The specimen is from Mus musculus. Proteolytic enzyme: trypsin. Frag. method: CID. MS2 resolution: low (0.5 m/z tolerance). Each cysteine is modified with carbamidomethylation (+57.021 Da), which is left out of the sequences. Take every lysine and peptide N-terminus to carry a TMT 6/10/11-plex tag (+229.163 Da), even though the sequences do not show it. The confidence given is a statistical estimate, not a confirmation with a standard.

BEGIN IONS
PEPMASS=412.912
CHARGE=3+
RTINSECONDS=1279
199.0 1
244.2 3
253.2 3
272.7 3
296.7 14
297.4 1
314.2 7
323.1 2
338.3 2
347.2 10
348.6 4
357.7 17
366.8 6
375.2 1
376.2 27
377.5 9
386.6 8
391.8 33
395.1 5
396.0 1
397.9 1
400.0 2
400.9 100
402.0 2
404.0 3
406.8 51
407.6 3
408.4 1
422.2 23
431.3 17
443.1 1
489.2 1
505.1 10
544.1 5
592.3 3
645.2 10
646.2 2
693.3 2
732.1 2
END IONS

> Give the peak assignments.
376.2 [y1], 505.1 [y2], 253.2 [y2^2+], 592.3 [y3], 296.7 [y3^2+], 347.2 [y4^2+], 544.1 [b3], 645.2 [b4], 366.8 [b5^2+], 431.3 [b6^2+], 314.2 [b4-H2O^2+], 357.7 [b5-H2O^2+], 422.2 [b6-H2O^2+], 406.8 [p-H2O^3+], 646.2 [b4 isotope]

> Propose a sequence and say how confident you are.
NVTTSEK (firm)

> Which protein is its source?
Microtubule-associated protein 1A (Map1a, Q9QYR6), residues 943 to 949.

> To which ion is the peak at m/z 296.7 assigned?
m/z 296.7 is due to y3^2+, that is, the last 3 residues (SEK), charge 2+.